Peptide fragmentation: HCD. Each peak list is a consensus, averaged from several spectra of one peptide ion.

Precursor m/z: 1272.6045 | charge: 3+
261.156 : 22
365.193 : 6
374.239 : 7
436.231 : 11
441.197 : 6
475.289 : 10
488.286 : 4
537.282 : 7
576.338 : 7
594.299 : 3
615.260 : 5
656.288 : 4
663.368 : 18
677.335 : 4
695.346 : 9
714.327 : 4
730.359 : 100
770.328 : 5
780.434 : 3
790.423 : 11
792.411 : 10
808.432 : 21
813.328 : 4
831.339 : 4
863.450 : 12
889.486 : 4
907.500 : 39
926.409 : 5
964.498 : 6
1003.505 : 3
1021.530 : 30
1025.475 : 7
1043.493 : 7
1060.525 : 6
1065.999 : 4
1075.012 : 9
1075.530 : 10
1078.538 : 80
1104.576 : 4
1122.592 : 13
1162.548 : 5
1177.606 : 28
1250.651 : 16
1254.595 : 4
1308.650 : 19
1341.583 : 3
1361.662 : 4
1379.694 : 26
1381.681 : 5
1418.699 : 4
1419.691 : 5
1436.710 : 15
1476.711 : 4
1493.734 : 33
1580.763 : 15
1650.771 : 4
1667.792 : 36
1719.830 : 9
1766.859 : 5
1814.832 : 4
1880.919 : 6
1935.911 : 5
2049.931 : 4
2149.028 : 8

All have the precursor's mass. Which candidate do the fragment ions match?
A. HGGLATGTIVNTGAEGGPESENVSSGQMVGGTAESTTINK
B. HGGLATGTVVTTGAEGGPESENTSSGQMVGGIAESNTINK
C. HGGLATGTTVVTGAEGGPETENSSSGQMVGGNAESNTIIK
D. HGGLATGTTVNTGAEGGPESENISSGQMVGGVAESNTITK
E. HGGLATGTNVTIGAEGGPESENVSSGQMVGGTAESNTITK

Candidate A. Matched b and y ions by option: 34 for A, 8 for B, 5 for C, 9 for D and 30 for E.

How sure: confident, 99%
Annotated peaks: 261.156 y2 +NK, 374.239 y3 +I, 475.289 y4 +T, 576.338 y5 +T, 663.368 y6 +S, 792.411 y7 +E, 863.450 y8 +A, 964.498 y9 +T, 1078.538 y11 +GG, 1177.606 y12 +V, 1308.650 y13 +M, 1580.763 y16 +SGQ, 1667.792 y17 +S, 1766.859 y18 +V, 1880.919 y19 +N, 365.193 b4, 436.231 b5 +A, 537.282 b6 +T, 594.299 b7 +G, 695.346 b8 +T, 808.432 b9 +I, 907.500 b10 +V, 1122.592 b12 +NT, 1250.651 b14 +GA, 1379.694 b15 +E, 1436.710 b16 +G, 1493.734 b17 +G, 1719.830 b19 +PE, 1935.911 b21 +SE, 2049.931 b22 +N, 1025.475 b22++, 2149.028 b23 +V, 1075.012 b23++, 1254.595 b27++, 1060.525 y11-H2O, 1650.771 y17-NH3, 677.335 b8-H2O, 790.423 b9-H2O, 889.486 b10-H2O, 1104.576 b12-H2O, 1418.699 b16-H2O, 1419.691 b16-NH3, 1476.711 b17-NH3, 1065.999 b23-H2O++, 780.434 a9, 656.288 internal PESENV, 1075.530 b23++ isotope